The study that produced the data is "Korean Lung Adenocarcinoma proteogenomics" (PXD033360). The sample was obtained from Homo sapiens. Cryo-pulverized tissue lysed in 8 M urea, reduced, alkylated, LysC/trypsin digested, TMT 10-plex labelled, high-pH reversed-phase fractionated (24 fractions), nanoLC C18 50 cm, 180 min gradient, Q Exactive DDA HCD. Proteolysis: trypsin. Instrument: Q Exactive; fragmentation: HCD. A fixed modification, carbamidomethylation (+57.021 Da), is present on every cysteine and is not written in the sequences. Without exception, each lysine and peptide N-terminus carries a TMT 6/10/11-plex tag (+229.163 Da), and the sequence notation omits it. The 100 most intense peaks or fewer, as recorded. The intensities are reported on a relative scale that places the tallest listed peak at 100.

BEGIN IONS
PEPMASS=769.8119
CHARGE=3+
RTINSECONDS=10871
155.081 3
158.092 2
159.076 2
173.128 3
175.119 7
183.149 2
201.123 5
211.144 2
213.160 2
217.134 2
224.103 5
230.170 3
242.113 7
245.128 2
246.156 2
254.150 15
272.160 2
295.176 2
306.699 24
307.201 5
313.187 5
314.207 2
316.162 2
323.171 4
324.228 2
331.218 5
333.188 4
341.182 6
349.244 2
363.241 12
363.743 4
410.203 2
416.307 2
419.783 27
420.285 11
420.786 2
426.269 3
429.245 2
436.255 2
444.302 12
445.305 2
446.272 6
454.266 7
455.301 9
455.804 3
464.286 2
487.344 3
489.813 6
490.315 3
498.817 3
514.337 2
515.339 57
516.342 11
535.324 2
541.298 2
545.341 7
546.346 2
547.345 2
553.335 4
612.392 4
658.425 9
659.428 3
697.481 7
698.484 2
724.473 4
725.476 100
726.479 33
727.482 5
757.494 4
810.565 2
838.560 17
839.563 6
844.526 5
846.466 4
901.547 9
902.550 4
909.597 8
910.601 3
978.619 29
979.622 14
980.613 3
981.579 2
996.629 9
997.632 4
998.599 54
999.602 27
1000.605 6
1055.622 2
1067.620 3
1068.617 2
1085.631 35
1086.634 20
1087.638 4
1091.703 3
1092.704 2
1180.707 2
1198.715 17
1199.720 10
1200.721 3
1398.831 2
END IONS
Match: TLAPLLASLLSPGSVLVLSAR (0.99)
Mods: only the fixed ones
Calculated mass: 2306.4140 Da
Mass error: -0.1 ppm
Share of listed intensity explained: 81%
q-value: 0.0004
Species: Homo sapiens
Observed mass: 2306.414 Da
Order not fixed by the main ion series: none
Annotated peaks:
155.081 → int. PG
158.092 → y1-17
159.076 → int. AS
173.128 → int. SL-28
175.119 → y1
183.149 → int. PL-28
201.123 → int. SL
211.144 → int. PL
213.160 → int. VL
224.103 → int. SPG-18
230.170 → tag ion
242.113 → int. SPG
246.156 → y2
254.150 → int. LAS-18
272.160 → int. LAS
314.207 → int. SLL
316.162 → y3-17
324.228 → int. PLL
331.218 → b1
333.188 → y3
341.182 → int. PGSV
416.307 → a2
429.245 → y4-17
444.302 → b2
445.305 → b2 isotope
446.272 → y4
454.266 → int. PGSVL
487.344 → a3
515.339 → b3
516.342 → b3 isotope
545.341 → y5
546.346 → y5 isotope
553.335 → int. PGSVLV
612.392 → b4
658.425 → y6
659.428 → y6 isotope
697.481 → a5
698.484 → a5 isotope
725.476 → b5
726.479 → b5 isotope
727.482 → b5 2nd isotope
757.494 → y7
810.565 → a6
838.560 → b6
839.563 → b6 isotope
844.526 → y8
901.547 → y9
902.550 → y9 isotope
909.597 → b7
910.601 → b7 isotope
978.619 → b8-18
979.622 → b8-18 isotope
981.579 → y10-17
996.629 → b8
997.632 → b8 isotope
998.599 → y10
999.602 → y10 isotope
1000.605 → y10 2nd isotope
1067.620 → y11-18
1068.617 → y11-18 isotope
1085.631 → y11
1086.634 → y11 isotope
1087.638 → y11 2nd isotope
1091.703 → b9-18
1092.704 → b9-18 isotope
1180.707 → y12-18
1198.715 → y12
1199.720 → y12 isotope
1200.721 → y12 2nd isotope
1398.831 → y14